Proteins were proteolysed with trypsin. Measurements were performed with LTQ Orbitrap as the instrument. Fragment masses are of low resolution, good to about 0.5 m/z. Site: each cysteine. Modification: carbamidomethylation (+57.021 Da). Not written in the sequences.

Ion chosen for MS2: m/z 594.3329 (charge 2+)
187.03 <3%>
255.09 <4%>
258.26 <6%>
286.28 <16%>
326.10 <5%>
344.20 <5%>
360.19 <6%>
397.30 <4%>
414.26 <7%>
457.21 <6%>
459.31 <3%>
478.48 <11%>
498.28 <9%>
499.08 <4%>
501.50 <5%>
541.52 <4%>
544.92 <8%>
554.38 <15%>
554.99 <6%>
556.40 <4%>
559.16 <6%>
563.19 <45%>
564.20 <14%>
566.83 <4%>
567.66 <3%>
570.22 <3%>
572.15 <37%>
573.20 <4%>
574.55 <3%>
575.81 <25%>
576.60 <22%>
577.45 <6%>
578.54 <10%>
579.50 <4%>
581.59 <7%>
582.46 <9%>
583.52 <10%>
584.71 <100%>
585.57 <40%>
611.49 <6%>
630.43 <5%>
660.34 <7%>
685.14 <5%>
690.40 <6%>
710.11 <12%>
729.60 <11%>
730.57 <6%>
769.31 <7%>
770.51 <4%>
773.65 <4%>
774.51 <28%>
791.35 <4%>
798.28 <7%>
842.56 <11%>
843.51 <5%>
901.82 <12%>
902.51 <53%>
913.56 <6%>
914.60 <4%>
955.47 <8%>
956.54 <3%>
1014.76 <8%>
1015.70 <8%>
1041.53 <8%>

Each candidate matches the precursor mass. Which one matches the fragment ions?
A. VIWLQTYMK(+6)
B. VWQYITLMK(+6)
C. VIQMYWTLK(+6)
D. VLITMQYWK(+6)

The answer is VWQYITLMK(+6), option B. Matched fragment ions of the b and y series: 1 for A, 11 for B, 1 for C and 3 for D.

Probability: 99%
Fragment assignments:
  498.28 y4
  611.49 y5
  774.51 y6
  902.51 y7
  286.28 b2
  414.26 b3
  690.40 b5
  791.35 b6
  559.16 b4-18
  258.26 a2